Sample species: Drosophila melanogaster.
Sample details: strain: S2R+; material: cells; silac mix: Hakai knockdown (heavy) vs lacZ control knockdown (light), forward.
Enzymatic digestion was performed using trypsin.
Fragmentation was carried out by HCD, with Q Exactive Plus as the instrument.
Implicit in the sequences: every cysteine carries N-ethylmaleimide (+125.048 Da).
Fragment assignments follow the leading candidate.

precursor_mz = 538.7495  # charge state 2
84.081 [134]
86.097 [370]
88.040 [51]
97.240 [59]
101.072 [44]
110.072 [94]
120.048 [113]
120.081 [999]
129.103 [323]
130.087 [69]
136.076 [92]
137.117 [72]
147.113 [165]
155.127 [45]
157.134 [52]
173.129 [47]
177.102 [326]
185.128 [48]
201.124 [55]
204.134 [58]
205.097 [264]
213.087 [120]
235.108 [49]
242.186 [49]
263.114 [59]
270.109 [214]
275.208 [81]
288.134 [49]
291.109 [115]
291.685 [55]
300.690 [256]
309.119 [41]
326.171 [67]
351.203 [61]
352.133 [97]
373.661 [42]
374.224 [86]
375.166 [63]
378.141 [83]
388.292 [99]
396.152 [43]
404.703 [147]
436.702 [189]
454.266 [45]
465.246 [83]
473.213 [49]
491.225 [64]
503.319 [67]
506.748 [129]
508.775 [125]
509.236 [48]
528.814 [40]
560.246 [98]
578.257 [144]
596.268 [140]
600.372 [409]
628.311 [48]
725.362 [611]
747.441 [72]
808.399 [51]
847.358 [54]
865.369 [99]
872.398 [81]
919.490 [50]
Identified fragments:
* 147.113 = y1 +K
* 204.134 = y2 +G
* 351.203 = y3 +F
* 465.246 = y4 +N
* 628.311 = y5 +Y
* 725.362 = y6 +P
* 872.398 = y7 +M[+15.9949]
* 436.702 = y7^2
* 205.097 = b2 +GF
* 352.133 = b3 +M[+15.9949]
* 129.103 = y1-H2O
* 130.087 = y1-NH3
* 808.399 = y7-CH4SO
* 404.703 = y7-CH4SO^2
* 288.134 = b3-CH4SO
* 177.102 = a2
* 506.748 = p-CH4SO^2
* 375.166 = internal PYN
* 84.081 = imm. K-NH3
* 120.081 = imm. F
* 136.076 = imm. Y
Best candidate: GFM[+15.9949]PYNFGK (almost certain, 99%)
Modifications: oxidation on M3
Monoisotopic mass: 1075.4797 Da
Precursor error: +4.4 ppm
Cleavages seen: 7 of 8
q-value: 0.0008
Order not fixed by the main ion series: G1-F2